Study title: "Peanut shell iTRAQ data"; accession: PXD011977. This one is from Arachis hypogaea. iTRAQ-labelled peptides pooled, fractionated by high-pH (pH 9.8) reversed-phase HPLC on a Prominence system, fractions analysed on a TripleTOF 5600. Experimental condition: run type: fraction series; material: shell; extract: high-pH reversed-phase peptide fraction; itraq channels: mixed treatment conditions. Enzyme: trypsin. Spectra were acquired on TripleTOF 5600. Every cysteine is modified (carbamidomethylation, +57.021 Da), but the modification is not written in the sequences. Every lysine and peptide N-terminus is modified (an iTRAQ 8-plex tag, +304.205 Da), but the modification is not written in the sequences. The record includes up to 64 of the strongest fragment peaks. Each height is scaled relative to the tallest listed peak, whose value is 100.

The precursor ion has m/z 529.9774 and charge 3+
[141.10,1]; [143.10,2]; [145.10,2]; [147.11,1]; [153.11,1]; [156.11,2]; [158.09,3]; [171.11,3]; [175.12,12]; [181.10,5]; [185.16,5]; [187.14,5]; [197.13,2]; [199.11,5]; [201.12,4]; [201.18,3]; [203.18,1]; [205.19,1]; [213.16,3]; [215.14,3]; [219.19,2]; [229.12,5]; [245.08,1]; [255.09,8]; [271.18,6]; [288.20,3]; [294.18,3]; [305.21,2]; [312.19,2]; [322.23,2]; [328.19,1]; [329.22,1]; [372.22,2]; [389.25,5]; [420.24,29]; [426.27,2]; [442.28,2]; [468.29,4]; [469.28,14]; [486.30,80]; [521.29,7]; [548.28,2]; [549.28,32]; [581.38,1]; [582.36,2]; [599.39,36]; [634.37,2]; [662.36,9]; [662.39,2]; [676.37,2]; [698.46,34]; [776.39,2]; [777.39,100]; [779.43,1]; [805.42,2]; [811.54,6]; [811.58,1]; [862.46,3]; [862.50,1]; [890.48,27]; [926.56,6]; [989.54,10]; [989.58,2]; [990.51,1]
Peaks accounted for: 175.12 (y1), 288.20 (y2), 389.25 (y3), 486.30 (y4), 599.39 (y5), 698.46 (y6), 811.54 (y7), 926.56 (y8), 420.24 (b1), 549.28 (b2), 662.36 (b3), 777.39 (b4), 890.48 (b5), 989.54 (b6), 158.09 (y1-NH3), 271.18 (y2-NH3), 372.22 (y3-NH3), 468.29 (y4-H2O), 469.28 (y4-NH3), 581.38 (y5-H2O), 582.36 (y5-NH3), 521.29 (a2), 634.37 (a3), 171.11 (internal-PT-CO), 181.10 (internal-PT-H2O), 185.16 (internal-IV-CO), 187.14 (internal-TI-CO), 197.13 (internal-TI-H2O), 199.11 (internal-PT), 201.12 (internal-LD-CO), 213.16 (internal-IV), 215.14 (internal-TI), 229.12 (internal-LD), 294.18 (internal-IPT-H2O), 312.19 (internal-IPT), 328.19 (internal-DIV), 305.21 (intact tag)
Best hit: DELDIVIPTIR (prob. 99%)
Molecular formula: C64[13C]7H122N17[15N]O22
Mass error: -5.2 ppm
Matched intensity: 90%
Bond coverage: 10 of 10
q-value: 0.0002
Stretches of unproven order: none